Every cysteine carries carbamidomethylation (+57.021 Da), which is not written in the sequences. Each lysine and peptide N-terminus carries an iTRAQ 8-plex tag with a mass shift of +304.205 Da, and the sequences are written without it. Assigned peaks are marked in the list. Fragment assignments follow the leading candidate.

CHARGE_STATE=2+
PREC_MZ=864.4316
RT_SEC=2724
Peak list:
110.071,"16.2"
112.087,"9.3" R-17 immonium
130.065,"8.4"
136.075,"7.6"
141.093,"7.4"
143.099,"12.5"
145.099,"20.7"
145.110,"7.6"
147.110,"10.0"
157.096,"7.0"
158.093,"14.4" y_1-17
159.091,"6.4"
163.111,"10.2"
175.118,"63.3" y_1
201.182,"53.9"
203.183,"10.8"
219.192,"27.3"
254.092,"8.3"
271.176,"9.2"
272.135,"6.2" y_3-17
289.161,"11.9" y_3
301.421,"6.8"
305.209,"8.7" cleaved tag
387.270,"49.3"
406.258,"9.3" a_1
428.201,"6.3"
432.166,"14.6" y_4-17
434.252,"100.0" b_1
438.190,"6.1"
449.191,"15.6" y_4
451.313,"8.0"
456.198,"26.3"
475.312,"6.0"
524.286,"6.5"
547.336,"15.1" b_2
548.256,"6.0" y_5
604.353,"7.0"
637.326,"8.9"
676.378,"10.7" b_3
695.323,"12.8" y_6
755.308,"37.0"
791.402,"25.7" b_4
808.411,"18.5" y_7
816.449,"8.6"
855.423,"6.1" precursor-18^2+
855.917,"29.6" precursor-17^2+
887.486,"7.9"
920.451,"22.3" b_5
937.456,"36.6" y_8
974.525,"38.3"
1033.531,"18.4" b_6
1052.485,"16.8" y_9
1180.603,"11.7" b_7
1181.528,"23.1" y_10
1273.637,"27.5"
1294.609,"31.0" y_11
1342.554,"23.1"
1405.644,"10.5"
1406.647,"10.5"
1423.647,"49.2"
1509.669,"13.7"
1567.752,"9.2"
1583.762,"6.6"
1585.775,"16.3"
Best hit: EIEDELFVCGGR
Confidence in the match: 99%
PTMs: only the fixed ones; Error: -1.0 ppm; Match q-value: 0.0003; Protein match: E3 UFM1-protein ligase 1 homolog (C7M84_016075, A0A423SNX5); Protein positions: 66-77; Order taken from the database: none

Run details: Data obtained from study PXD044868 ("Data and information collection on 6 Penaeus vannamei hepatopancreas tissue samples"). Sample from Penaeus vannamei. Sample conditions: material: hepatopancreas; treatment: white spot syndrome virus infection; time: 12 h post infection. Cleaved with trypsin. Run on Q Exactive HF.